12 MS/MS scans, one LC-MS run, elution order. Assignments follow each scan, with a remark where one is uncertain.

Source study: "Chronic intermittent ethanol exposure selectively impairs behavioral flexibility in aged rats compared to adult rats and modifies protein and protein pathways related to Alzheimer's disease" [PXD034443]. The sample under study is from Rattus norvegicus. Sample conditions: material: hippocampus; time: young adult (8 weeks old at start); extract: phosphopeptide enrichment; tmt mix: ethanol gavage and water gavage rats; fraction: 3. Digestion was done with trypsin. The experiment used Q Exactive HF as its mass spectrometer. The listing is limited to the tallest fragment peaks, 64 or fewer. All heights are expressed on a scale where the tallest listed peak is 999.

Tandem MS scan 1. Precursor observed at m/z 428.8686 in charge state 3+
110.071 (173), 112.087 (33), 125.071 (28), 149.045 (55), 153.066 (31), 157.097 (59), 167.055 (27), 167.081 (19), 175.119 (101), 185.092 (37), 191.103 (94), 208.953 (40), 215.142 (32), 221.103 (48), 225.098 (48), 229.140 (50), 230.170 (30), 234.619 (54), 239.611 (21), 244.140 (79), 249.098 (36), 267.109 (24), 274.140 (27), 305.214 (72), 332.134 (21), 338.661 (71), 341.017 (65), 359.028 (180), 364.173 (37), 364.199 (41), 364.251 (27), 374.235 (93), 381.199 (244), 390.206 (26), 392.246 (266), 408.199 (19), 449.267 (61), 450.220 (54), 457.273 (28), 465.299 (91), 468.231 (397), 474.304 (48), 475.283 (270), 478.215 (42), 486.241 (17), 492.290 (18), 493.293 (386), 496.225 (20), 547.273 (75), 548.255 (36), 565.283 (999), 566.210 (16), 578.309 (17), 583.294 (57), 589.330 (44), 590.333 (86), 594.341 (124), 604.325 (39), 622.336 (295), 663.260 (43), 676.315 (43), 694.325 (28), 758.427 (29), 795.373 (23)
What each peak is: H immonium at 110.071, R-NH3 immonium at 112.087, int PS-CO at 157.097, int PS-H2O at 167.081, y1 at 175.119, int PS at 185.092, y3-H3PO4 2+ at 191.103, int SH at 225.098, y4-H3PO4 2+ at 234.619, y2-H3PO4 at 244.140, cleaved tag at 305.214, y5 2+ at 332.134, a1 at 364.251, y3-H3PO4 at 381.199, b1 at 392.246, a2 at 465.299, y4-H3PO4 at 468.231, b2-H2O at 475.283, b2 at 493.293, y5-H3PO4 at 565.283, y4 at 566.210, a3 at 594.341, b3-H2O at 604.325, b3 at 622.336, y5 at 663.260, y6-H3PO4 at 694.325, y7-H3PO4 at 795.373
Top hit: [TMTpro]-STEPSHS[Phospho]R
Reliability: 0.99
Runners-up: none
Mods: a TMTpro tag on the N-terminus and phosphorylation on S7
Calculated monoisotopic mass: 1283.5832 Da
Bonds covered: 5 of 7
Taxon: Rattus norvegicus

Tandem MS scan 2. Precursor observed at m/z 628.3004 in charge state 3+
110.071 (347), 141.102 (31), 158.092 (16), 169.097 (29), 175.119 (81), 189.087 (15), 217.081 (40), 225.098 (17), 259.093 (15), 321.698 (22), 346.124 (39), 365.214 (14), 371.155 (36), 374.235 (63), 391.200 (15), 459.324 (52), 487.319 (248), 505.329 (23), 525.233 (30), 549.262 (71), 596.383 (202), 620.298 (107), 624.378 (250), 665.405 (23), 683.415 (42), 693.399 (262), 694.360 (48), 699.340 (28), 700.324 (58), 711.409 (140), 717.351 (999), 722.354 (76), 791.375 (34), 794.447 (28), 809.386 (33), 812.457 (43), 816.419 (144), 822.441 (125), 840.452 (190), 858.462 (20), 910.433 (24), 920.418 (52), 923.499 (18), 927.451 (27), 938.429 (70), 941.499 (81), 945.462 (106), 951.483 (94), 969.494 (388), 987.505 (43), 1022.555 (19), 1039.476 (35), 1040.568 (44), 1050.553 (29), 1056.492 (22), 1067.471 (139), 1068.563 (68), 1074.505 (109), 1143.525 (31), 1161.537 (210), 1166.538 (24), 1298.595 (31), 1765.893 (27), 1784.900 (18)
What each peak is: H immonium at 110.071, int PA-CO at 141.102, y1-NH3 at 158.092, int PA at 169.097, y1 at 175.119, int SE-CO at 189.087, int SE at 217.081, int HS at 225.098, int EE at 259.093, int SEE at 346.124, int PASD at 371.155, b2-H3PO4 at 487.319, b6-H2O 2+ at 525.233, y5 at 549.262, y6 at 620.298, b3-H3PO4 at 624.378, a3 at 694.360, y7-H2O at 699.340, y7-NH3 at 700.324, b4-H3PO4 at 711.409, y7 at 717.351, b3 at 722.354, b4-H2O at 791.375, b4 at 809.386, y8 at 816.419, b5-H3PO4 at 840.452, a5 at 910.433, b5-H2O at 920.418, y9-H2O at 927.451, b5 at 938.429, y9 at 945.462, b6-H3PO4 at 969.494, a6 at 1039.476, y10-H2O at 1056.492, b6 at 1067.471, b7-H3PO4 at 1068.563, y10 at 1074.505, y11-H2O at 1143.525, y11 at 1161.537, b7 at 1166.538, y12 at 1298.595
Top hit: [TMTpro]-S[Phospho]LHSEEVPASDTAR
Reliability: 0.99
Runners-up: none
Mods: a TMTpro tag on the N-terminus and phosphorylation on S1
Calculated monoisotopic mass: 1881.8794 Da
Bonds covered: 9 of 13
Taxon: Rattus norvegicus

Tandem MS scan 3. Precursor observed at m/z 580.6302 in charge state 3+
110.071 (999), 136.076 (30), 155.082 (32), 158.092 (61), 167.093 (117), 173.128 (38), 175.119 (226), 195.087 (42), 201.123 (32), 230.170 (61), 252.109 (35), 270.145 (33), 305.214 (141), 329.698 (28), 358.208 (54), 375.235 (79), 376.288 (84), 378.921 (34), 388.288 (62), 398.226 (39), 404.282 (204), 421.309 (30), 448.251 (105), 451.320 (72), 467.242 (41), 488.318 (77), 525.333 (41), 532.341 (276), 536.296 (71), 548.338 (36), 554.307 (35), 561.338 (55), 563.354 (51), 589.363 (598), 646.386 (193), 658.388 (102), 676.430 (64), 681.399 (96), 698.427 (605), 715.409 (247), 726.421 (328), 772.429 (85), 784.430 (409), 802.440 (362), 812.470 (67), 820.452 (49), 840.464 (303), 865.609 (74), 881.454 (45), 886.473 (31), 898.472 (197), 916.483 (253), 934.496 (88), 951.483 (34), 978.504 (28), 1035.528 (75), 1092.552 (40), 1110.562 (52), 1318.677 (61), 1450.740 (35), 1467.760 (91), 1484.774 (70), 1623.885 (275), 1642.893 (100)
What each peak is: H immonium at 110.071, y1-NH3 at 158.092, int GH-CO at 167.093, int LS-CO at 173.128, y1 at 175.119, int GH at 195.087, int LS at 201.123, int HN at 252.109, cleaved tag at 305.214, y3-NH3 at 358.208, y3 at 375.235, a1 at 376.288, b1 at 404.282, y4 at 488.318, b2 at 532.341, b3 at 589.363, y6 at 646.386, a4 at 698.427, y7-H3PO4 at 715.409, b4 at 726.421, y8-H3PO4 at 802.440, a5 at 812.470, b5 at 840.464, y9-H3PO4 at 916.483, y11-H3PO4 at 1110.562
Top hit: [TMTpro]-VQGHNSS[Phospho]GTLSIR
Reliability: 0.65
Runners-up: [TMTpro]-VQGHNSSGT[Phospho]LSIR (0.20); [TMTpro]-VQGHNS[Phospho]SGTLSIR (0.10)
Taxon: Rattus norvegicus

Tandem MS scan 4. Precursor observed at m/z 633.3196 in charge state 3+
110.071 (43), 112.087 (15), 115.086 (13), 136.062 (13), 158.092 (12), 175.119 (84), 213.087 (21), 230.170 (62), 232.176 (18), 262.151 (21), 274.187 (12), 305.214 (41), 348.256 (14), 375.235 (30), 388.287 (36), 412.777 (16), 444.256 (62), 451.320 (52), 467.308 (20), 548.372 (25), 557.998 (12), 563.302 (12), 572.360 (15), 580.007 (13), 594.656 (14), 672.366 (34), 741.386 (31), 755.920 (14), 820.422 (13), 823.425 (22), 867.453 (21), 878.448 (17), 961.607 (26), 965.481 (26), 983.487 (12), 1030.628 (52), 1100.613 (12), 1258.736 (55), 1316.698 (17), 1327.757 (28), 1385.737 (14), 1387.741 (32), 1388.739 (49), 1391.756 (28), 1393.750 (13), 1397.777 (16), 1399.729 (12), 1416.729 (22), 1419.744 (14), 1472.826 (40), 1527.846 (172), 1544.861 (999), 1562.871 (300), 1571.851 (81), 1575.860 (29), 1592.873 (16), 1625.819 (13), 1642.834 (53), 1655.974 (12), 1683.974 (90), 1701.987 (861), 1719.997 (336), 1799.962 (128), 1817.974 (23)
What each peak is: H immonium at 110.071, R-NH3 immonium at 112.087, y1-NH3 at 158.092, y1 at 175.119, y2 at 262.151, cleaved tag at 305.214, y3 at 375.235, b2 2+ at 412.777, y4-H3PO4 at 444.256, b5-H3PO4 2+ at 572.360, y6-H3PO4 at 672.366, b3 at 961.607, b4-H3PO4 at 1030.628, b6-H3PO4 at 1258.736
Top hit: [TMTpro]-K[TMTpro]SHS[Phospho]LDS[Phospho]LSR
Reliability: 0.90
Runners-up: none
Mods: a TMTpro tag on the N-terminus, a TMTpro tag on K1, phosphorylation on S4 and phosphorylation on S7
Calculated monoisotopic mass: 1896.9357 Da
Bonds covered: 5 of 9
Taxon: Rattus norvegicus

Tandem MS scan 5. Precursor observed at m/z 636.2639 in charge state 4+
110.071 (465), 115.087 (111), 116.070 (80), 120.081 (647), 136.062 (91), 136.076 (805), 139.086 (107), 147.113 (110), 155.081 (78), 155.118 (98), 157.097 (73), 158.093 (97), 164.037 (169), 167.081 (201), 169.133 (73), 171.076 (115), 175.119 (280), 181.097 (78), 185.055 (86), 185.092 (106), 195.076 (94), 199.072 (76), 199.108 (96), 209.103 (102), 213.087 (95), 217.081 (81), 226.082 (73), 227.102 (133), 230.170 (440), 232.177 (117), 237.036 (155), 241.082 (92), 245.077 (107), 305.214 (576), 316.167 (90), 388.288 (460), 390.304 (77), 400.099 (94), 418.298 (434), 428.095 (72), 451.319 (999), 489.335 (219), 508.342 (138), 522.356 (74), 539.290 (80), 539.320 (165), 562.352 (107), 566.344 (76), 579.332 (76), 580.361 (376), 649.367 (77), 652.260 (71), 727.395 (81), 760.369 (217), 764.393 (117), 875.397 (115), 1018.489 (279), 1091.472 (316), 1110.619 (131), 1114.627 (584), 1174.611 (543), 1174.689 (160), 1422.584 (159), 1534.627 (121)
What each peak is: F immonium at 120.081, y1-NH3 at 158.093, y1 at 175.119, cleaved tag at 305.214, y6 2+ at 316.167, a1 at 390.304, b1 at 418.298, b2 at 489.335, b3 at 649.367, y7 at 760.369, b4 at 764.393, y8 at 875.397, y10 at 1091.472, y13-H3PO4 at 1422.584
Top hit: [TMTpro]-IAC[Carbamidomethyl]DEEFS[Phospho]DSEDEGEGGRR
Reliability: 0.95
Runners-up: none
Mods: a TMTpro tag on the N-terminus, carbamidomethylation on C3 and phosphorylation on S8
Calculated monoisotopic mass: 2541.0287 Da
Bonds covered: 9 of 18

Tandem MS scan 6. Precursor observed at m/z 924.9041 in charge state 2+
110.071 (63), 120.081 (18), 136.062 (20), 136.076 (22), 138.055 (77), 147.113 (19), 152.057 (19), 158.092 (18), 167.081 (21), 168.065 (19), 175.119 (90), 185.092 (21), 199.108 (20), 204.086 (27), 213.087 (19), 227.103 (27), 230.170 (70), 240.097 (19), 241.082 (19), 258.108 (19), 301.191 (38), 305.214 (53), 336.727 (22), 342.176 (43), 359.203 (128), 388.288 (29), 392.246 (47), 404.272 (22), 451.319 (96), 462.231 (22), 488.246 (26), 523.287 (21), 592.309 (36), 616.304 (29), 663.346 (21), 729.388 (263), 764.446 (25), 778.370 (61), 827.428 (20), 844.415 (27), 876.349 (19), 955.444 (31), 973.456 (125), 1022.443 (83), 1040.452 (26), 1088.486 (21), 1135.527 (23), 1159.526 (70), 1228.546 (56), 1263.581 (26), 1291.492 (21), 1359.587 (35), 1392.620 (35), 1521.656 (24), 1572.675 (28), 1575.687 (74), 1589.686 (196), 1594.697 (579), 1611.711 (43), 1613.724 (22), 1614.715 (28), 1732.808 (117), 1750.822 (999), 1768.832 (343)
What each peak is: y1-NH3 at 158.092, y1 at 175.119, cleaved tag at 305.214, y3-NH3 at 342.176, y3 at 359.203, b1 at 392.246, y4 at 488.246, b2 at 523.287, b3-H3PO4 at 592.309, y5 at 616.304, b4-H3PO4 at 663.346, y6 at 729.388, b5-H3PO4 at 778.370, y7 at 844.415, b5 at 876.349, y8-H2O at 955.444, y8 at 973.456, b7-H3PO4 at 1022.443, y9 at 1088.486, b8-H3PO4 at 1135.527, y10 at 1159.526, y11-H3PO4 at 1228.546, b9-H3PO4 at 1263.581, y12-H3PO4 at 1359.587, b10-H3PO4 at 1392.620
Top hit: [TMTpro]-SMS[Phospho]ADEDLQEPSR
Reliability: 0.99
Runners-up: none
Mods: a TMTpro tag on the N-terminus and phosphorylation on S3
Calculated monoisotopic mass: 1847.7933 Da
Bonds covered: 11 of 12

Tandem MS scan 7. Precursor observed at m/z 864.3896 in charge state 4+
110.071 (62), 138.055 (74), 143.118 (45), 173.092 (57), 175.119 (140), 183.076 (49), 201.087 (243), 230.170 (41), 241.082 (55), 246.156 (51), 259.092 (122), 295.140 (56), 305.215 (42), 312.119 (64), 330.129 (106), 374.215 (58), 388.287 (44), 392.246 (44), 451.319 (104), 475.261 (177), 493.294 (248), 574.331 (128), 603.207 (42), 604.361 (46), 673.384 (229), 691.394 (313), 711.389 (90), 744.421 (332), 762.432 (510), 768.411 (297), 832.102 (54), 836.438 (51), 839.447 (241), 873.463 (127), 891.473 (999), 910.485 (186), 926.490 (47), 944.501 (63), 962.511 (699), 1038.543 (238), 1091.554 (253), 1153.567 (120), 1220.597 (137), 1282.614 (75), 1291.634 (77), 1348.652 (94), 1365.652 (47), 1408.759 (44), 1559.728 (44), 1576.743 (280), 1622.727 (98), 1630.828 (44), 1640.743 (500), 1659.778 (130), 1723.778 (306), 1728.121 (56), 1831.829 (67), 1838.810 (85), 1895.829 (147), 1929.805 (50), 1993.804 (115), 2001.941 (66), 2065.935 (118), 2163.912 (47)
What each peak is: H immonium at 110.071, int TA at 173.092, y1 at 175.119, int AE-H2O at 183.076, int AE at 201.087, int EE-H2O at 241.082, y2 at 246.156, int EE at 259.092, cleaved tag at 305.215, int EAE-H2O at 312.119, int EAE at 330.129, y3 at 374.215, b1 at 392.246, y4 at 475.261, b2 at 493.294, y5 at 574.331, int PNM[Oxidation]ED at 603.207, b4-H2O at 673.384, b4 at 691.394, y6 at 711.389, b5-H2O at 744.421, b5 at 762.432, y7 at 768.411, y8 at 839.447, b6-H2O at 873.463, b6 at 891.473, y9 at 910.485, b7-H2O at 944.501, b7 at 962.511, y10 at 1038.543, b8 at 1091.554, y11 at 1153.567, b9 at 1220.597, y12 at 1282.614, b10 at 1291.634, b11 at 1348.652, y13-CH4SO at 1365.652, y15-CH4SO at 1576.743, y15-H2O at 1622.727, y15 at 1640.743, y16-H3PO4 at 1723.778, y17-H3PO4 at 1838.810, y18-H3PO4 at 1895.829, y18-CH4SO at 1929.805, y18 at 1993.804, y20-H3PO4 at 2065.935, y20 at 2163.912
Top hit: [TMTpro]-STPTAEAEEAGIGDT[Phospho]PNM[Oxidation]EDQAAGHVTQAR
Reliability: 0.99
Runners-up: none
Mods: a TMTpro tag on the N-terminus, phosphorylation on T15 and oxidation on M18
Calculated monoisotopic mass: 3453.5316 Da
Bonds covered: 24 of 29
Taxon: Rattus norvegicus

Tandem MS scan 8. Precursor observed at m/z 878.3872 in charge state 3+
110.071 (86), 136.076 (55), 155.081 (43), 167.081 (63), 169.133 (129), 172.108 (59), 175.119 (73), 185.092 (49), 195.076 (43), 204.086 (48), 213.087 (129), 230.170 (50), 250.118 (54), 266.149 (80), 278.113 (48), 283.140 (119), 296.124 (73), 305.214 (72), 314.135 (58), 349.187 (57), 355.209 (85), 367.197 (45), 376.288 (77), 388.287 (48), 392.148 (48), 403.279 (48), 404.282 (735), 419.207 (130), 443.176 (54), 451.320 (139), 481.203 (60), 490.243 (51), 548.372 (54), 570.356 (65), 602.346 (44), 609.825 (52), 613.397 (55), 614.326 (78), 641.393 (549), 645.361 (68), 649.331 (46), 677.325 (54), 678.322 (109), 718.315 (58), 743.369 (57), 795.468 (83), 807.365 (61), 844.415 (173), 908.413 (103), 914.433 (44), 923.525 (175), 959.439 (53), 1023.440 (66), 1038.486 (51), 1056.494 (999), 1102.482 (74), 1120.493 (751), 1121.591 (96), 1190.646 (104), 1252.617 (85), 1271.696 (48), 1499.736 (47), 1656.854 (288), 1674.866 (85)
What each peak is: int PG at 155.081, y1 at 175.119, int PD-CO at 185.092, int PD at 213.087, int PGQ at 283.140, int PDT-H2O at 296.124, cleaved tag at 305.214, int PDT at 314.135, y3-CH4SO at 355.209, a1 at 376.288, b1 at 404.282, y3 at 419.207, int PDTE at 443.176, y4 at 490.243, b3-H3PO4 at 570.356, y6-CH4SO at 614.326, b4-H3PO4 at 641.393, y6 at 678.322, y7-CH4SO at 743.369, b6-H3PO4 at 795.468, y7 at 807.365, y8-CH4SO at 844.415, y8 at 908.413, b7-H3PO4 at 923.525, y9-CH4SO at 959.439, y9 at 1023.440, y10-CH4SO at 1056.494, y10-H2O at 1102.482, y10 at 1120.493, y12-CH4SO at 1252.617
Top hit: [TMTpro]-VPS[Phospho]APGQES[Phospho]PVPDTESTAPM[Oxidation]R
Reliability: 0.99
Runners-up: none
Mods: a TMTpro tag on the N-terminus, phosphorylation on S3, phosphorylation on S9 and oxidation on M20
Calculated monoisotopic mass: 2632.1454 Da
Bonds covered: 9 of 20

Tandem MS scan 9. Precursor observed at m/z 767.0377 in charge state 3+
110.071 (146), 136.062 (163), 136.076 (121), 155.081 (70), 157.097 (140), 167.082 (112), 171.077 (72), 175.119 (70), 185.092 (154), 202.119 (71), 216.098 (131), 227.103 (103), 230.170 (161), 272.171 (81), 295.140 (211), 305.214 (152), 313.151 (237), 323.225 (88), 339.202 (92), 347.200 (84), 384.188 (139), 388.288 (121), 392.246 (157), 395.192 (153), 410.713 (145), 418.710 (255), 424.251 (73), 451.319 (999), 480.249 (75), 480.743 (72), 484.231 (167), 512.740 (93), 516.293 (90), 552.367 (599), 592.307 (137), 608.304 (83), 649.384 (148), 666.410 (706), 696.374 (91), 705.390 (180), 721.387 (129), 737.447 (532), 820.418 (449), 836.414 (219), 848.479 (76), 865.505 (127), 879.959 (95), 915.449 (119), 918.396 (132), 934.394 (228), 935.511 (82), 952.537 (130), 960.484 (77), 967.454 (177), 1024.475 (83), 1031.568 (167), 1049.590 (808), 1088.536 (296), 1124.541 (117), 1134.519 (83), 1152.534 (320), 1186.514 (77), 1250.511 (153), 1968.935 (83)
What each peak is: int PS-CO at 157.097, int PS-H2O at 167.082, int PS at 185.092, int SQ at 216.098, int QPS-H2O at 295.140, cleaved tag at 305.214, int QPS at 313.151, int PSQA at 384.188, b1 at 392.246, y5-H2O 2+ at 424.251, y1 at 451.319, y7-H2O 2+ at 516.293, y2 at 552.367, b3-H3PO4 at 592.307, y3-NH3 at 649.384, y3 at 666.410, b4-H3PO4 at 705.390, y4 at 737.447, b5-H3PO4 at 820.418, y5-NH3 at 848.479, y5 at 865.505, b5 at 918.396, y6-NH3 at 935.511, y6 at 952.537, b6-H3PO4 at 967.454, b7-H3PO4 at 1024.475, y7 at 1049.590, b8-H3PO4 at 1152.534, b8-CH4SO at 1186.514, b8 at 1250.511
Top hit: [TMTpro]-SMS[Phospho]LDM[Oxidation]GQPSQANTK[TMTpro]
Reliability: 0.55
Runners-up: [TMTpro]-SM[Oxidation]S[Phospho]LDMGQPSQANTK[TMTpro] (0.40)
Taxon: Rattus norvegicus

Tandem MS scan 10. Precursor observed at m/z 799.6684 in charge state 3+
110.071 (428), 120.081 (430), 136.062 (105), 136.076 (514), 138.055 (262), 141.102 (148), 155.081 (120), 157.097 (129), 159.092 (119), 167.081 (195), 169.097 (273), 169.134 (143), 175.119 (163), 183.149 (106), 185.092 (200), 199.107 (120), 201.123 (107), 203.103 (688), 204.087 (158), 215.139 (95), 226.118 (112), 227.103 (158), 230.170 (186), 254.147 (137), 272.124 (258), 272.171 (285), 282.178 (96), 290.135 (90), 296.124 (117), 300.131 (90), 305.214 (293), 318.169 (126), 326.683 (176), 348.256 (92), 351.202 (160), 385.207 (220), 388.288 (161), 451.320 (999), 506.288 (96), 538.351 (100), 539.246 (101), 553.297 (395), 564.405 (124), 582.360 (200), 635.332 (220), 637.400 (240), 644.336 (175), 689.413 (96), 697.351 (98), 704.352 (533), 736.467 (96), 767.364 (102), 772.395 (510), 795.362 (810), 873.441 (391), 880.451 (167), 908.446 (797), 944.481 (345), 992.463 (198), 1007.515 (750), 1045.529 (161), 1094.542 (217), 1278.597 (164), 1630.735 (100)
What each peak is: y2-H2O at 185.092, y2 at 203.103, y3-H3PO4 at 272.124, cleaved tag at 305.214, y4-H3PO4 at 385.207, b2 at 506.288, int PEGSPA at 539.246, y6-H3PO4 at 553.297, b3 at 635.332, y8-H3PO4 at 697.351, a4 at 767.364, b4 at 795.362, a5 at 880.451, b5 at 908.446, b6 at 1007.515, b7 at 1094.542, b9-H3PO4 at 1278.597
Top hit: [TMTpro]-SNEC[Carbamidomethyl]LVSDS[Phospho]PEGSPALS[Phospho]PS
Reliability: 0.70
Runners-up: [TMTpro]-SNEC[Carbamidomethyl]LVSDS[Phospho]PEGS[Phospho]PALSPS (0.25)

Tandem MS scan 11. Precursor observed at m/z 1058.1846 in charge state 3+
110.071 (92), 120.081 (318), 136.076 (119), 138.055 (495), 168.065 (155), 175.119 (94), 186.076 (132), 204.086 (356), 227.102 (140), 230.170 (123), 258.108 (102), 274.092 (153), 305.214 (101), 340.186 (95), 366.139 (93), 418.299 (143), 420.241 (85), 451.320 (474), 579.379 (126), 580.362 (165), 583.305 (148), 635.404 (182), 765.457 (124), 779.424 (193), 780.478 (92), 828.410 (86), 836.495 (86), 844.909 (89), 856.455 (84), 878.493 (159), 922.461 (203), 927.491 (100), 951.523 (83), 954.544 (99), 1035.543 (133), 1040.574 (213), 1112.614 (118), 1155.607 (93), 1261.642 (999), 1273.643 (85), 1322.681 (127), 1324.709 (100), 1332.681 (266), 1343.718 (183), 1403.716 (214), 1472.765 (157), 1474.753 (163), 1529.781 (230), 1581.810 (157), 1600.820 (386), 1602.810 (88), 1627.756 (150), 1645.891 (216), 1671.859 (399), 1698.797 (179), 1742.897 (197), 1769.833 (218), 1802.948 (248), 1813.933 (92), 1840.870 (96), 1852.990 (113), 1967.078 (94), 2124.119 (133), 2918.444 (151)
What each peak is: F immonium at 120.081, y1 at 175.119, int PE at 227.102, int EGA at 258.108, cleaved tag at 305.214, int PEL at 340.186, y8 at 922.461, y9 at 1035.543, y11 at 1261.642, y12 at 1332.681, b10-H3PO4 at 1343.718, y13 at 1403.716, b11-H3PO4 at 1472.765, y14 at 1474.753, b12-H3PO4 at 1529.781, b13-H3PO4 at 1600.820, y16 at 1602.810, b12 at 1627.756, b14-H3PO4 at 1671.859, b13 at 1698.797, b15-H3PO4 at 1742.897, b14 at 1769.833, b16-H3PO4 at 1813.933, b15 at 1840.870
Top hit: [TMTpro]-RLSLES[Phospho]EGANEGAAAAPELSALEEAFR
Reliability: 0.75
Runners-up: [TMTpro]-RLS[Phospho]LESEGANEGAAAAPELSALEEAFR (0.15)
Taxon: Rattus norvegicus

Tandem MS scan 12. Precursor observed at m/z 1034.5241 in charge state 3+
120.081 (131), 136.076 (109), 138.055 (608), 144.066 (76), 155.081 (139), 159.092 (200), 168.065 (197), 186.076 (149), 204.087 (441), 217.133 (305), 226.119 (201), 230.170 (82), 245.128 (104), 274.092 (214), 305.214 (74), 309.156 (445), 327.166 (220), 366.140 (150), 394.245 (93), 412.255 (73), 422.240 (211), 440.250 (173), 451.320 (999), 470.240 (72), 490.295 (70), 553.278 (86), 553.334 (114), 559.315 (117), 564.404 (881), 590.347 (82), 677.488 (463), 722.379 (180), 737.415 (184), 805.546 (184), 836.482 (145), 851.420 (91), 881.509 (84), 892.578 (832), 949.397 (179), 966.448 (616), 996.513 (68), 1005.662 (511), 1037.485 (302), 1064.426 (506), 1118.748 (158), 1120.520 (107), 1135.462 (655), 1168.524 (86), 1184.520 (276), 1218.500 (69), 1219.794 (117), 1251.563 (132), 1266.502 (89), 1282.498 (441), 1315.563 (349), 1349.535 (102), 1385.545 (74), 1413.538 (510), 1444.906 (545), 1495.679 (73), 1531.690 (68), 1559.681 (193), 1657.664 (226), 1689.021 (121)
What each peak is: F immonium at 120.081, Y immonium at 136.076, int PG at 155.081, int PF-CO at 217.133, int PGA at 226.119, int PF at 245.128, cleaved tag at 305.214, int PGAT at 327.166, int PGATI at 440.250, y1 at 451.320, int PFPGA at 470.240, b2 at 490.295, int PGATII at 553.334, b3-H3PO4 at 559.315, y2 at 564.404, y3 at 677.488, b4-H3PO4 at 722.379, y4 at 805.546, b5-H3PO4 at 851.420, y5 at 892.578, b5 at 949.397, b6-H3PO4 at 966.448, y6 at 1005.662, b7-H3PO4 at 1037.485, b6 at 1064.426, y7 at 1118.748, b7 at 1135.462, b8-H3PO4 at 1184.520, b8-CH4SO at 1218.500, y8 at 1219.794, b8 at 1282.498, b9-H3PO4 at 1315.563, b9-CH4SO at 1349.535, a9 at 1385.545, b9 at 1413.538, y11 at 1444.906, b11-H3PO4 at 1559.681, b11 at 1657.664, y13 at 1689.021
Top hit: [TMTpro]-ANS[Phospho]YEDAM[Oxidation]MPFPGATIISQLLK[TMTpro]
Reliability: 0.80
Runners-up: [TMTpro]-ANS[Phospho]YEDAMM[Oxidation]PFPGATIISQLLK[TMTpro] (0.20)
Taxon: Rattus norvegicus